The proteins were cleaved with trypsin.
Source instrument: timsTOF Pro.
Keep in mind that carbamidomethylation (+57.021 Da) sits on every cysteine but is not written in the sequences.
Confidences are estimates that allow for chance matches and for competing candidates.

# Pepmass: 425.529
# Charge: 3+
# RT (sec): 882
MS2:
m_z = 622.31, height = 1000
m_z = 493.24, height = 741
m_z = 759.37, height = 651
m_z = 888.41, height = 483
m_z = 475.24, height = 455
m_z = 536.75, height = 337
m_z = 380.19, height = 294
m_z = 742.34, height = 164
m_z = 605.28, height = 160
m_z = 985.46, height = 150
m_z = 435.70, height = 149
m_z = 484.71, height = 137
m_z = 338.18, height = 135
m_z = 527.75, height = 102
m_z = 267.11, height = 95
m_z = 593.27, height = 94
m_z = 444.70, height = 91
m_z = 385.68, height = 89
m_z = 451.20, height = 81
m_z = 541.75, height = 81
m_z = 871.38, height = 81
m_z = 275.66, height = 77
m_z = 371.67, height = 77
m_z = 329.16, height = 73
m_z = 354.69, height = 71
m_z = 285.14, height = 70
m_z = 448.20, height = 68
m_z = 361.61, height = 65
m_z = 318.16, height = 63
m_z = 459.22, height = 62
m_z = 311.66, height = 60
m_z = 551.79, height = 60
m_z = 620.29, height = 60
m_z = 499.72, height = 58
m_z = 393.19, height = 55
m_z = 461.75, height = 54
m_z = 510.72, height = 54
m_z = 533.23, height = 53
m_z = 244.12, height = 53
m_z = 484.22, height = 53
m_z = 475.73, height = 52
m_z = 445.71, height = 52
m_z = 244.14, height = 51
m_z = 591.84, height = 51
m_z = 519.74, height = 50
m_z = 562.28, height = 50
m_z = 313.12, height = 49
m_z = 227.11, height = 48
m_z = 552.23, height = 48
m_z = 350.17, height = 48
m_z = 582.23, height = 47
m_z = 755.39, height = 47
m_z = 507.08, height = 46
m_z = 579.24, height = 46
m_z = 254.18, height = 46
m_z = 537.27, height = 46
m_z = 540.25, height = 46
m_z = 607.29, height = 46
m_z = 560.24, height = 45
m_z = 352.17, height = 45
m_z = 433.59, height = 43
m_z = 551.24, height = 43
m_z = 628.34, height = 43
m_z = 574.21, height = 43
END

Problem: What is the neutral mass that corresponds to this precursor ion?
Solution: The expression (m/z − 1.00728) × 3 evaluates to 1273.565 Da.

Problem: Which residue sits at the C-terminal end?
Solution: R = arginine.

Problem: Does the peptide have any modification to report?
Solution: None to report.

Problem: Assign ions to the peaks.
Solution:
y2 +YR	338.18
y3 +H	475.24
y4 +F	622.31
y4 2+	311.66
y5 +H	759.37
y5 2+	380.19
y6 +E	888.41
y7 +P	985.46
y7 2+	493.24
y7 3+	329.16
y8 2+ +S	536.75
y4-NH3	605.28
y5-NH3	742.34
y5-NH3 2+	371.67
y6-NH3	871.38
y6-H2O 2+	435.70
y8-H2O 2+	527.75
y9-H2O 2+	593.27
internal EH	267.11
internal HF	285.14
internal FHY	448.20
internal SPEH	451.20

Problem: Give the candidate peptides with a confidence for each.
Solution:
- AMSPEHFHYR 99%